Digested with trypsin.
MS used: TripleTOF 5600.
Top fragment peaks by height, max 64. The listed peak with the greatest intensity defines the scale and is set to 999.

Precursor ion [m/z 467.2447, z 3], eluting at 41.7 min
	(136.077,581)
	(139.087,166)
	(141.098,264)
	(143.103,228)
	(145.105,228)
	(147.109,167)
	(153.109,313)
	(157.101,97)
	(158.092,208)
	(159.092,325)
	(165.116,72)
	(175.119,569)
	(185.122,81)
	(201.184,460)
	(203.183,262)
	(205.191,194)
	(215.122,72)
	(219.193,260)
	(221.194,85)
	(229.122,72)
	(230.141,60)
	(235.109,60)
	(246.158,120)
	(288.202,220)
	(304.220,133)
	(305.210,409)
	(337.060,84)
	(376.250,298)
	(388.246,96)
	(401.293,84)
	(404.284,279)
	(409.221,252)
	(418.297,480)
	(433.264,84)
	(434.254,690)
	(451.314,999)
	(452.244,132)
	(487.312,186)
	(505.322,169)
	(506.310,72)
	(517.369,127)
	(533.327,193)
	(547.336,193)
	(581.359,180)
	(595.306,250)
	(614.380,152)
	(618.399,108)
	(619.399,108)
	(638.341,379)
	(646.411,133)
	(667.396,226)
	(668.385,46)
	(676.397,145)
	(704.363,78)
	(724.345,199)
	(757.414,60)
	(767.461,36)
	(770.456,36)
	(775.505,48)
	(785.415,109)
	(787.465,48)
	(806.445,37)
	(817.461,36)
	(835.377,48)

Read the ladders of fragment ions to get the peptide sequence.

With m/z 467.2447 and charge 3+, the precursor has a neutral mass of 1398.712 Da.

Start at 19.018 (water plus a proton) and follow the y series from the C-terminus:
y1 175.119: +156.101 = R
y2 246.158: +71.039 = A
y3 409.221: +163.063 = Y
y4 595.306: +186.085 = W
y5 724.345: +129.039 = E
What remains between the final y ion and the whole peptide (MH+)? 675.37 = residues not identified by this step

Starting from a proton (1.007), the b series reads from the N-terminus:
b1 434.254: +433.247 = E with the terminal +304.21
b2 547.336: +113.082 = L/I

Given the precursor mass, the b ion at 547.336 and the y ion at 724.345 break bonds that are 129.05 apart: E

So the match is [+304.2054]-ELEEWYAR, and its mass works out to 1398.709 Da. The steps do not tell L from I, so the letters chosen there are not shown by the ladders.

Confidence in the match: 99%
Fragment matches: 136.077: imm Y; 158.092: y(1)-NH3; 159.092: imm W; 175.119: y(1); 246.158: y(2); 409.221: y(3); 434.254: b(1); 547.336: b(2); 595.306: y(4); 724.345: y(5); 835.377: y(6)-H2O